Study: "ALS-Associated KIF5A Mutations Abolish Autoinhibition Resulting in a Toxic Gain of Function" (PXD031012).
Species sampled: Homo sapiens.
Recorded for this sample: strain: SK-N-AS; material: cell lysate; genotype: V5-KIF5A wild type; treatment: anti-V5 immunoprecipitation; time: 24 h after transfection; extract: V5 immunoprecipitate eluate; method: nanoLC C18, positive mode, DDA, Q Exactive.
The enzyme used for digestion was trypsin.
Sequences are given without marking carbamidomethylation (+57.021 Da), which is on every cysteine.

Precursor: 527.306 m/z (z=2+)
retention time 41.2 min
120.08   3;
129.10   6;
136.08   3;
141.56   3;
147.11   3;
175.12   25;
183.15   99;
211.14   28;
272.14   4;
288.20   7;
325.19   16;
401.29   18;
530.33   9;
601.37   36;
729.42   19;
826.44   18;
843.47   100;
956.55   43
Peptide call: PLNQAEILR
Confidence: 0.99
Formula: C46H80N14O14
Source protein: Kinesin heavy chain isoform 5A (KIF5A, Q12840)
Protein's organism: Homo sapiens
Precursor neutral mass: 1052.597 Da
Order not shown by the fragments: none
Identified fragments: 175.12 y1, 288.20 y2, 401.29 y3, 530.33 y4, 601.37 y5, 729.42 y6, 843.47 y7, 956.55 y8, 211.14 b2, 325.19 b3, 826.44 y7-NH3, 183.15 a2